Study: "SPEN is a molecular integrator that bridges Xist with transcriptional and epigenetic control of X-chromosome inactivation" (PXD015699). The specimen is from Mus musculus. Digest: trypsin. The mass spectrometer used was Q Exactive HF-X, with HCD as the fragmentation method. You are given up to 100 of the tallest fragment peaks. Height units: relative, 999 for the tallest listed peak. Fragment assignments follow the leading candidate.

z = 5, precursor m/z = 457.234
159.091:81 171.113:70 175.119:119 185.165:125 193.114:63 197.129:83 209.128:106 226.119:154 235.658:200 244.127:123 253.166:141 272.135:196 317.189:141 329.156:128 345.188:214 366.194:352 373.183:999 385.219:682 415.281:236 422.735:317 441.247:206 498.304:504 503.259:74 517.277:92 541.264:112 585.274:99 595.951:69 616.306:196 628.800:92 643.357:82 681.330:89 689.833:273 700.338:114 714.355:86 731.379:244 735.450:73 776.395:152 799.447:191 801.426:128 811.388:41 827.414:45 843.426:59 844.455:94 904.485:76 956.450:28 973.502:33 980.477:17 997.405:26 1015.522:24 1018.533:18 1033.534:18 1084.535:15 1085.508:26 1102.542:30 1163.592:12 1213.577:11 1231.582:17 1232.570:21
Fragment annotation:
  731.379 y6+
  366.194 y6++
  844.455 y7+
  422.735 y7++
  973.502 y8+
  1102.542 y9+
  1231.582 y10+
  616.306 y10++
  689.833 y11++
  811.388 y13++
  541.264 y13+++
  385.219 b3+
  193.114 b3++
  498.304 b4+
  776.395 b6+
  904.485 b7+
  714.355 y6-NH3+
  1084.535 y9-H2O+
  1085.508 y9-NH3+
  1213.577 y10-H2O+
  681.330 y11-NH3++
  253.166 b2-NH3+
  643.357 b5-H2O+
  1033.534 b8-H2O+
  517.277 b8-H2O++
  171.113 internal LG
  244.127 internal DK
  272.135 internal RD
Ranked matches:
* LRDLYDKFEEELGNRQEK (prob. 0.99)
Modifications: none; Cleavages seen: 10 of 17; Protein: Ribonuclease 3 (Drosha, Q5HZJ0); Residues: 440-457; Measured neutral mass: 2281.134 Da